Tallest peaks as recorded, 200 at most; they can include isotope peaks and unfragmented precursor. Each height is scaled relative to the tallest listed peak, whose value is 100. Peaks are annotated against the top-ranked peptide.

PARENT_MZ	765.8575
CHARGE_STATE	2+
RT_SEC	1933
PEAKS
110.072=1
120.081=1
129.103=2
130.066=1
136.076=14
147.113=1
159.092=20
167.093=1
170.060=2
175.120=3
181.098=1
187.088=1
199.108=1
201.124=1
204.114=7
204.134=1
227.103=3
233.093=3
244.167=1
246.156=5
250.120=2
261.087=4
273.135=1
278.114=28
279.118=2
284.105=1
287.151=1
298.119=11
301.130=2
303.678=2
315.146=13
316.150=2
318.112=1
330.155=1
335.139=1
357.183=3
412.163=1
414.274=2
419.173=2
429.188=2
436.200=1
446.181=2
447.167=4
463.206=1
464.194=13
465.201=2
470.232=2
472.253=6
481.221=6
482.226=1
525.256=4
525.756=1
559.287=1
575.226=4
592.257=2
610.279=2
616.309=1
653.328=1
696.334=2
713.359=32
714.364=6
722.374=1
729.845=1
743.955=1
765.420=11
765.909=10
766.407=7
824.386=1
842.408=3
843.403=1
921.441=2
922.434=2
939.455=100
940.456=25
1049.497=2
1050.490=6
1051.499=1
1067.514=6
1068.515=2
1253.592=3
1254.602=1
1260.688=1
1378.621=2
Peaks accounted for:
175.120,y1
246.156,y2
472.253,y4
559.287,y5
616.309,y6
713.359,y7
357.183,y7++
842.408,y8
939.455,y9
470.232,y9++
1067.514,y10
1253.592,y11
278.114,b2
464.194,b3
592.257,b4
696.334,y7-NH3
824.386,y8-H2O
921.441,y9-H2O
922.434,y9-NH3
1049.497,y10-H2O
1050.490,y10-NH3
525.256,y10-H2O++
261.087,b2-NH3
446.181,b3-H2O
447.167,b3-NH3
575.226,b4-NH3
250.120,a2
436.200,a3
199.108,int PE-CO
227.103,int PE
273.135,int NW-CO
287.151,int WQ-CO
301.130,int NW
315.146,int WQ
429.188,int NWQ
136.076,immonium Y
159.092,immonium W
279.118,b2 isotope
316.150,int WQ isotope
465.201,b3 isotope
525.756,y10-H2O++ isotope
714.364,y7 isotope
940.456,y9 isotope
1051.499,y10-NH3 isotope
1068.515,y10 isotope
1254.602,y11 isotope
Rank 1: YNWQPEPGSPEAR
Match confidence: secure, 99%
Not ruled out: none in contention
Modifications: none; Elemental formula: C68H95N19O22; Theoretical neutral mass: 1529.6899 Da; Matched intensity: 81%; Bonds covered: 10 of 12; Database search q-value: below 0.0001; Protein: Oxygen-dependent coproporphyrinogen-III oxidase (hemF, A0AA88Z5A6); Residues: 283-295; Stretches of unproven order: Y1-N2, P10-E11

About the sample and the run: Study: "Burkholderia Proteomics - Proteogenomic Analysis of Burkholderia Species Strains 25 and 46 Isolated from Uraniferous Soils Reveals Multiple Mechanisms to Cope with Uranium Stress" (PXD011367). Biological source: Burkholderia sp. H5.7(2011). The sample: strain: SRS-46; genome: SAMN08567954; material: cells; treatment: untreated (no uranium); dose: 0 µM uranium; time: 1 day; medium: 4 M medium with 0.04% yeast extract. The peptides come from proteins digested with trypsin. Run on Q Exactive.